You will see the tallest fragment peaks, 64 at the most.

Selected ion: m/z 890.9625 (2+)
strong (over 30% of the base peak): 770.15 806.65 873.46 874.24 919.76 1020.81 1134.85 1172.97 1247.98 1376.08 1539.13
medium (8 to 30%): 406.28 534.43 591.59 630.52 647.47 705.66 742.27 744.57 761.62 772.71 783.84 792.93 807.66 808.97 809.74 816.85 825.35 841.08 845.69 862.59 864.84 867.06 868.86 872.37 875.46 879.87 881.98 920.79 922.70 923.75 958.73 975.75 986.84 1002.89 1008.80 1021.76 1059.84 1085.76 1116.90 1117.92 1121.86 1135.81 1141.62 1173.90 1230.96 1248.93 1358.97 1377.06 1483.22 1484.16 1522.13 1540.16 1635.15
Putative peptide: NQYQLNTLTNW(+31.99)LLK, fairly high
Molecular formula: C80H125N21O25 | Error: -2.9 ppm | Share of listed intensity explained: 58% | Bonds covered: 10 of 13 | Observed mass: 1779.910 Da | Stretches of unproven order: N1-Q2, W11-L13
Assignments:
ion	m/z
b3	406.28
b4	534.43
y4	591.59
b5-NH3	630.52
b5	647.47
y5	705.66
b6-NH3	744.57
b6	761.62
y12²⁺	770.15
y6	806.65
y6 iso1	807.66
b7-NH3	845.69
b7	862.59
y7	919.76
y7 iso1	920.79
b8-NH3	958.73
b8	975.75
y8	1020.81
y8 iso1	1021.76
y9	1134.85
y9 iso1	1135.81
y10	1247.98
y10 iso1	1248.93
y11-NH3	1358.97
y11	1376.08
y11 iso1	1377.06
y12	1539.13
y12 iso1	1540.16
b13	1635.15

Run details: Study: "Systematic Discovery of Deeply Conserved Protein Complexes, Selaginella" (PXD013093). Sample from Selaginella moellendorffii. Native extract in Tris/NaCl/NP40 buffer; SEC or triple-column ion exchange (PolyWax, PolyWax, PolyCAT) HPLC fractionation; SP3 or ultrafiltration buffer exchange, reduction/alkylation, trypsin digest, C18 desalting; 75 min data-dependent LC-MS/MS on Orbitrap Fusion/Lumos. The sample: run type: fraction series; material: green tissue; extract: native protein extract, size exclusion chromatography; fraction: SEC fraction 20. Enzyme used for proteolysis: trypsin. Spectra from Orbitrap Fusion Lumos. Fragment tolerance: 0.5 m/z.